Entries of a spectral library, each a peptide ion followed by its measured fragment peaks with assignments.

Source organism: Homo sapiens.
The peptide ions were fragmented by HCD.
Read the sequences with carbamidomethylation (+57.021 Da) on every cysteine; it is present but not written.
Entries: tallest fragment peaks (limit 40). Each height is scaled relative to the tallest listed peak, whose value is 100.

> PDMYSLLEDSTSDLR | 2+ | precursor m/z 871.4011
120.081 4
134.993 4
136.075 4 imm. Y
150.995 4
175.119 14 y1
179.383 6
184.358 4
185.092 12 a2
200.639 4
213.087 95 b2
216.138 4
267.120 6
288.203 79 y2
313.024 6
316.132 7 a3
344.127 77 b3
382.811 5
395.193 12
404.832 10
452.879 13
461.180 8
479.194 24 a4
507.192 13 b4
576.216 7 b5-H2O
594.221 10 b5
594.809 29
624.761 10
675.010 7
678.343 41 y6
679.319 24
689.293 13 b6-H2O
707.302 11 b6
793.369 37 y7
904.389 8
922.413 86 y8
1035.495 100 y9
1148.579 42 y10
1235.618 71 y11
1360.614 9
1398.665 38 y12
Estimated probability: 0.99

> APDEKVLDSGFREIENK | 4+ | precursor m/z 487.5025
141.102 18 a2
147.113 15 y1
169.098 10 b2
185.093 8 int. PD-CO
213.088 20 int. PD
226.119 16
240.135 14
244.129 8 y2-NH3
261.156 33 y2
271.153 12
327.695 18
337.151 7
342.129 12 int. PDE
399.207 7
465.739 7
469.743 100 y16⁴⁺
469.993 69 y16⁴⁺ M+1
472.240 10 int. DEKV
496.763 9 y8²⁺
512.281 9 y13³⁺
539.270 8
540.279 57 y9²⁺
541.275 9
549.290 18
555.295 7 y14³⁺
569.294 10 int. PDEKV
593.637 38 y15³⁺
597.793 57 y10²⁺
625.987 35 y16³⁺
654.335 53 y11²⁺
700.350 8
703.867 33 y12²⁺
759.879 8
767.916 13 y13²⁺
808.403 11
819.398 9
832.436 7 y14²⁺
934.429 16
1047.515 10
1048.488 7
Estimated probability: 0.99